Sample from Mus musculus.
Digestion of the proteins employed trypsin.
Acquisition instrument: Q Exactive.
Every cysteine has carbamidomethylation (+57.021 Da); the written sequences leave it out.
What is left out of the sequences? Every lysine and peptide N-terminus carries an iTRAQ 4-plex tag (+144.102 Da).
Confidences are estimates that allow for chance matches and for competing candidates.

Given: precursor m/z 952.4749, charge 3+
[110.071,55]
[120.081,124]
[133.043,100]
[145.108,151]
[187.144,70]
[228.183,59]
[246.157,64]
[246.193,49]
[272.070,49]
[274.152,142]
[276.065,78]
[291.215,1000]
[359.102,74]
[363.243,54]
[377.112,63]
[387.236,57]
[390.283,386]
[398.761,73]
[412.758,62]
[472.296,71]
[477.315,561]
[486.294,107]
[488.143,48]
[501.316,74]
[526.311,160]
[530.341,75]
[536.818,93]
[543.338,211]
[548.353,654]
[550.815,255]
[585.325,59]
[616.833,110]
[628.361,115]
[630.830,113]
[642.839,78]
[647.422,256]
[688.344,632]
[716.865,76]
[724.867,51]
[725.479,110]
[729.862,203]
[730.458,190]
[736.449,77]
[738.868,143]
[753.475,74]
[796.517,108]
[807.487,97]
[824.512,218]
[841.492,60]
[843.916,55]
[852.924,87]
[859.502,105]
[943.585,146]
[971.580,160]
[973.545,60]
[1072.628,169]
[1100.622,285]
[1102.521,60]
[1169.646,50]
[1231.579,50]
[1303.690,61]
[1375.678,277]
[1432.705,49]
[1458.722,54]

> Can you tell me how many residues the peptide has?
Peptide length = 22 residues.

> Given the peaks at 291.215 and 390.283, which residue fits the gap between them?
Spacing 99.068 -> valine (V), residue mass 99.068.

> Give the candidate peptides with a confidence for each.
EIRPLAFECDTLDNNEM(ox)VASVK
Chance of being right: 99%

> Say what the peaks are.
291.215 [y1 +K] | 390.283 [y2 +V] | 477.315 [y3 +S] | 548.353 [y4 +A] | 647.422 [y5 +V] | 274.152 [b1 +E] | 387.236 [b2 +I] | 543.338 [b3 +R] | 753.475 [b5 +PL] | 824.512 [b6 +A] | 412.758 [b6++] | 971.580 [b7 +F] | 486.294 [b7++] | 1100.622 [b8 +E] | 550.815 [b8++] | 630.830 [b9++ +C] | 1375.678 [b10 +D] | 688.344 [b10++] | 738.868 [b11++ +T] | 852.924 [b13++ +LD] | 530.341 [y4-H2O] | 730.458 [y6-CH4SO] | 859.502 [y7-CH4SO] | 973.545 [y8-CH4SO] | 526.311 [b3-NH3] | 736.449 [b5-NH3] | 807.487 [b6-NH3] | 1458.722 [b11-H2O] | 729.862 [b11-H2O++] | 843.916 [b13-H2O++] | 246.157 [a1] | 725.479 [a5] | 796.517 [a6] | 943.585 [a7] | 1072.628 [a8] | 276.065 [internal-CD] | 359.102 [internal-CDT-H2O] | 377.112 [internal-CDT] | 120.081 [imm. F] | 133.043 [imm. C(cam)] | 145.108 [intact tag]